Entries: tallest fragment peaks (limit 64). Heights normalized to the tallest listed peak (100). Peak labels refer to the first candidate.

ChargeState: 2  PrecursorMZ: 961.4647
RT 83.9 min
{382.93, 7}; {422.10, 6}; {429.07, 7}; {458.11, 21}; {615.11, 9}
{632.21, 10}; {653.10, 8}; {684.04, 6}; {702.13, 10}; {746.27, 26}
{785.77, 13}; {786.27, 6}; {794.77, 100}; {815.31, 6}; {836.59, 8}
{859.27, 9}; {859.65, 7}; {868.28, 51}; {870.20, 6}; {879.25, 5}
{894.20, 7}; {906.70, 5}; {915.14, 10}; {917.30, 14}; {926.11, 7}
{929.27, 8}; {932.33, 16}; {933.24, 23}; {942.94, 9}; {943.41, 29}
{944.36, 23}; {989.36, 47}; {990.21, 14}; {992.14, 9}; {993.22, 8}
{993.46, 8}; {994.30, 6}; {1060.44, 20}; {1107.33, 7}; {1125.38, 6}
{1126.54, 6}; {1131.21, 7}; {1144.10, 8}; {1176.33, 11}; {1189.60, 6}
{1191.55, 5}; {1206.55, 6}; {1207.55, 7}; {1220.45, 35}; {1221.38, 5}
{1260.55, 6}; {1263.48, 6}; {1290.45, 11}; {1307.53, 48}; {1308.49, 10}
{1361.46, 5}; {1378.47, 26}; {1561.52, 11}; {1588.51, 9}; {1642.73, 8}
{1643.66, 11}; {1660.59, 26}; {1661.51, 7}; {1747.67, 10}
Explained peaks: 615.11: b6 | 632.21: y6 | 684.04: b7-H2O | 702.13: b7 | 746.27: y7 | 785.77: y15-H2O 2+ | 794.77: y15 2+ | 859.27: y16-H2O 2+ | 868.28: y16 2+ | 932.33: y8 | 933.24: b9 | 989.36: y9 | 1060.44: y10 | 1176.33: b11 | 1220.45: y11 | 1221.38: y11 isotope | 1290.45: b12 or y12-NH3 | 1307.53: y12 | 1308.49: y12 isotope | 1361.46: y13-NH3 | 1378.47: y13 | 1561.52: b15 | 1588.51: y15 | 1642.73: b16-H2O | 1643.66: b16-NH3 | 1660.59: b16 | 1661.51: b16 isotope | 1747.67: b17
Top candidate: ADFPLASC[Carbamidomethyl]AGWNGTLVSR, probability 0.99
Modifications: carbamidomethylation on C8 | Formula: C84H128N24O26S | Precursor mass error: -0.2 ppm | Bonds covered: 13 of 17 | Specificity: one end was not made by the enzyme

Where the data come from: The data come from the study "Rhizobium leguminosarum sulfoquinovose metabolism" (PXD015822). Sampled organism(s): Rhizobium cf. leguminosarum. The digestion used trypsin. The fragmentation method was CID, and the measurements were made on LTQ Orbitrap Elite. Fragments were measured at unit resolution, so match them within 0.5 m/z.